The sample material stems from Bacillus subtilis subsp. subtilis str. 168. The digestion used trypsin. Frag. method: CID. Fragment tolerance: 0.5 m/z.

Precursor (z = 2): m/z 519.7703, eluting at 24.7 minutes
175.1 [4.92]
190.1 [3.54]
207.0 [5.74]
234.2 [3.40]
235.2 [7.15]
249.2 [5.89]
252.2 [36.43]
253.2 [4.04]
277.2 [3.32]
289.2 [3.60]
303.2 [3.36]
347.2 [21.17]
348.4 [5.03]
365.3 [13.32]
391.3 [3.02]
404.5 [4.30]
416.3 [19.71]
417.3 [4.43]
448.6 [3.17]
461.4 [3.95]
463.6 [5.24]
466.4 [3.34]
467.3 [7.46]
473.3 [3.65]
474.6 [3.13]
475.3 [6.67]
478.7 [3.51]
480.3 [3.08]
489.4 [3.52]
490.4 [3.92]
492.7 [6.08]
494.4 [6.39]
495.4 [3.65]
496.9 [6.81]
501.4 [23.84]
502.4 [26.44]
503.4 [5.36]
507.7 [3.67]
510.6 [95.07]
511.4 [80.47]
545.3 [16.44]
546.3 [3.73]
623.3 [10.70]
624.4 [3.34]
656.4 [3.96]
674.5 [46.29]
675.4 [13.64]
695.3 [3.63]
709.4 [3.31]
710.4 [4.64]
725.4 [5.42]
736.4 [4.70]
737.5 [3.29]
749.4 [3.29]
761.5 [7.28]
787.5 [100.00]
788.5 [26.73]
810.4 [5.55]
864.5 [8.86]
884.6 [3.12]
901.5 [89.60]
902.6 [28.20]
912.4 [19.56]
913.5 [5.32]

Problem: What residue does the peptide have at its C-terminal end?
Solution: R (arginine).

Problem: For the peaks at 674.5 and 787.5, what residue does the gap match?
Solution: Gap: 113.0 | Match: leucine or isoleucine (L/I) | Residue mass: 113.1

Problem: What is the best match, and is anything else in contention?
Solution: {"HNIEELQR": "99%"}

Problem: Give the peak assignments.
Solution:
787.5	y6
510.6	prec-H2O^2+
901.5	y7
674.5	y5
252.2	b2
902.6	y7 isotope
788.5	y6 isotope
347.2	b3-H2O
416.3	y3
545.3	y4
675.4	y5 isotope
365.3	b3
623.3	b5
864.5	b7
235.2	b2-NH3
494.4	b4
175.1	y1
736.4	b6
417.3	y3 isotope
656.4	y5-H2O
546.3	y4 isotope
234.2	b2-H2O
303.2	y2
624.4	b5 isotope
884.6	y7-NH3